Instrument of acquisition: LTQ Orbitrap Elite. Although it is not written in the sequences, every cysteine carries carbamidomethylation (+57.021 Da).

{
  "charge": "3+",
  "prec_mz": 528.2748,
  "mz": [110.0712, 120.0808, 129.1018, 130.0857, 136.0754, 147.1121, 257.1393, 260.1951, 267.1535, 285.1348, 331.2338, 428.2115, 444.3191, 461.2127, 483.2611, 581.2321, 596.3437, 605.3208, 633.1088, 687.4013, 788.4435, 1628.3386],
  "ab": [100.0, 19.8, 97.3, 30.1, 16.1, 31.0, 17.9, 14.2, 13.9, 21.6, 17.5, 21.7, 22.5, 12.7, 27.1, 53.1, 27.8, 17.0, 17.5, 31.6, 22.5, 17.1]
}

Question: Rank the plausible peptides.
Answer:
- KGS[+79.9663]LDLTTNEIAIK, probability 99%

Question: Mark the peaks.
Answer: {"129.1018": "y1-H2O", "130.0857": "y1-NH3", "147.1121": "y1", "260.1951": "y2", "331.2338": "y3", "428.2115": "NEIA internal", "444.3191": "y4", "483.2611": "b5-H3PO4", "581.2321": "b5", "596.3437": "b6-H3PO4", "687.4013": "y6", "788.4435": "y7"}

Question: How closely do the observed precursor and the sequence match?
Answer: The mass error is +0.7 ppm, as the calculated m/z is 528.2744.

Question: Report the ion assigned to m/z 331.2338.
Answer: You are looking at y3 at m/z 331.2338, which corresponds to the last 3 residues (AIK), charge 1+.

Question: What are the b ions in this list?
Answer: b5.